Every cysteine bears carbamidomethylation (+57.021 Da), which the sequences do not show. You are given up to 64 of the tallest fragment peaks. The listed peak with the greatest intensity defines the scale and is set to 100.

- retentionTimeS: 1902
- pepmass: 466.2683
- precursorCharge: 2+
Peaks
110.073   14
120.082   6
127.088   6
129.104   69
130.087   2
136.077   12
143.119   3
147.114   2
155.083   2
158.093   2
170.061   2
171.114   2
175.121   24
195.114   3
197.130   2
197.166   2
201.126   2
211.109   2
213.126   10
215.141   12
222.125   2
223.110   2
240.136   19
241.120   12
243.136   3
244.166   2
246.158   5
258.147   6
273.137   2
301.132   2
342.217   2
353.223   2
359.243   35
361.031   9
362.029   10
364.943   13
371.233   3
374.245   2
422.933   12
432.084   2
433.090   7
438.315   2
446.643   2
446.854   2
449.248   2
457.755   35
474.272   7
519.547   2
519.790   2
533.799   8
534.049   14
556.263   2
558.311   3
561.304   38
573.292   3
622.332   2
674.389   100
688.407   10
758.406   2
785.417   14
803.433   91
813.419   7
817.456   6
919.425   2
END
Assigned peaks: y(1)-NH3 = 158.09 | y(1) = 175.12 | internal LS = 201.13 | internal EL-CO = 215.14 | b(2)-H2O = 240.14 | b(2)-NH3 = 241.12 | internal EL = 243.14 | y(2) = 246.16 | b(2) = 258.15 | y(3)-NH3 = 342.22 | b(3)-H2O = 353.22 | y(3) = 359.24 | b(3) = 371.23 | p-NH3²⁺ = 457.76 | y(4) = 474.27 | b(5)-NH3 = 556.26 | y(5) = 561.30 | b(5) = 573.29 | y(6) = 674.39 | y(7)-H2O = 785.42 | y(7) = 803.43
Peptide: KELSDLAR, probability 0.99
Mods: none; Theoretical neutral mass: 930.5134 Da; Matched intensity: 61%; Bond coverage: 7 of 7; Organism: Homo sapiens; Precursor neutral mass: 930.522 Da

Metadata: The material is from Homo sapiens. These are HCD spectra.